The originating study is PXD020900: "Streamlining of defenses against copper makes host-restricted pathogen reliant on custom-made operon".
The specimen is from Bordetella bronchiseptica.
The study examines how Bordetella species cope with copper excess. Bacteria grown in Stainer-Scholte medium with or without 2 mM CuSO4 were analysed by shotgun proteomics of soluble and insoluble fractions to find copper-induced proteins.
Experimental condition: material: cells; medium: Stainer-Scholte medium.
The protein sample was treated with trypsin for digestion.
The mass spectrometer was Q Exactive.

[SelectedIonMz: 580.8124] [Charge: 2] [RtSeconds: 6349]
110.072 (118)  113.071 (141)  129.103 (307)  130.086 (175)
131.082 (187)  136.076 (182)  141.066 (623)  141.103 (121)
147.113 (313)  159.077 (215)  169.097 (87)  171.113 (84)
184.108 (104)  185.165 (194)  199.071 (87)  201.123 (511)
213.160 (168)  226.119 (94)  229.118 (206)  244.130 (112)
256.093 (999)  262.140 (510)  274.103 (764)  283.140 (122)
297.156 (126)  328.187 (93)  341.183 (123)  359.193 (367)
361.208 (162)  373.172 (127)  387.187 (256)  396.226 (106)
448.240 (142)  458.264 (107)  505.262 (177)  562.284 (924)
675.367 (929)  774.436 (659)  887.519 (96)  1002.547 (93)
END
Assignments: 147.113 = y1 +K; 262.140 = y2 +D; 361.208 = y3 +V; 448.240 = y4 +S; 505.262 = y5 +G; 562.284 = y6 +G; 675.367 = y7 +L; 774.436 = y8 +V; 887.519 = y9 +I; 1002.547 = y10 +D; 159.077 = b2 +GT; 274.103 = b3 +D; 387.187 = b4 +I; 129.103 = y1-H2O; 130.086 = y1-NH3; 244.130 = y2-H2O; 141.066 = b2-H2O; 256.093 = b3-H2O; 131.082 = a2; 359.193 = a4; 171.113 = int. LG; 185.165 = int. IV-CO; 201.123 = int. DI-CO; 213.160 = int. IV; 229.118 = int. DI; 328.187 = int. DIV
Candidate: GTDIVLGGSVDK
Estimated confidence: 99%
Calculated mass: 1159.6085 Da
Precursor error: +1.5 ppm
Matched intensity: 85%
Cleavages seen: 10 of 11
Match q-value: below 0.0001
Protein: Protein translocase subunit SecA (secA, Q7WFT1)
Location: 510-521
Species: Bordetella bronchiseptica
Observed mass: 1159.610 Da